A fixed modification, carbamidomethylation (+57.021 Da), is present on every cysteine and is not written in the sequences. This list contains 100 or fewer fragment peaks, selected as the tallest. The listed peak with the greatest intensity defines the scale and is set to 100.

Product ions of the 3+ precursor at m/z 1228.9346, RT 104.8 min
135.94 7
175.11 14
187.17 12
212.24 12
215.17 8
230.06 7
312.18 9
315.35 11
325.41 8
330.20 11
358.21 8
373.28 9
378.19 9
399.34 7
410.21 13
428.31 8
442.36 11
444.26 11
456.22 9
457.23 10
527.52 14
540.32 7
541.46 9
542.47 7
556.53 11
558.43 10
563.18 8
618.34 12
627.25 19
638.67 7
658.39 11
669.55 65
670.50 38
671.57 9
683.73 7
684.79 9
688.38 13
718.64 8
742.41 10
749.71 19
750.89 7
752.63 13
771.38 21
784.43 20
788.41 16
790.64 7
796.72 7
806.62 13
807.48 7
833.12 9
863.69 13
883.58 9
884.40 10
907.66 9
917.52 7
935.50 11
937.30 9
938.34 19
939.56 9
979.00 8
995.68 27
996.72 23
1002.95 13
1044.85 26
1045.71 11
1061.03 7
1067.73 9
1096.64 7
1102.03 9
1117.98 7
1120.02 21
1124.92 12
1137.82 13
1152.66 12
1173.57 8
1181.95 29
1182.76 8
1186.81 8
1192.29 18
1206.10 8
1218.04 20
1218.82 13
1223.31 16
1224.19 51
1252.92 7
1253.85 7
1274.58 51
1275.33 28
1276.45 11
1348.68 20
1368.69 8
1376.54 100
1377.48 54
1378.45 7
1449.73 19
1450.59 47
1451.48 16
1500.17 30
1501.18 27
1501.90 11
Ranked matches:
- ITDNGGETFGFNAQTEEYVDMIQAGIVDPAKVVR (99%)
Modifications: none | Monoisotopic mass: 3683.7777 Da | Matched intensity: 26% | Bonds covered: 17 of 33 | Observed mass: 3683.782 Da
Fragment annotation: 175.11 is y1, 187.17 is a2 or y3²⁺, 215.17 is b2, 312.18 is b3-H2O, 330.20 is b3, 373.28 is y3, 442.36 is y8²⁺, 444.26 is b4, 527.52 is y10²⁺, 540.32 is b6-H2O, 558.43 is b6, 563.18 is y11²⁺, 669.55 is y6, 670.50 is y6 13C, 683.73 is y13²⁺, 771.38 is b8-NH3, 784.43 is y7, 788.41 is b8, 806.62 is y15²⁺, 883.58 is y8, 935.50 is b9, 979.00 is b18-H2O²⁺, 1124.92 is y11, 1223.31 is precursor-H2O³⁺, 1252.92 is y12, 1253.85 is y12 13C, 1500.17 is y27²⁺

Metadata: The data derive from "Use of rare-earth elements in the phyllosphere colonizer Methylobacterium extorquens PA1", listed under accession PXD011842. The biological source of the sample is Methylorubrum extorquens PA1. Sample details: strain: PA1; material: bacterial cells. Cleavage enzyme: trypsin. Mass spectrometer: Orbitrap Fusion. Fragmentation method: HCD. Fragment masses are of low resolution, good to about 0.5 m/z.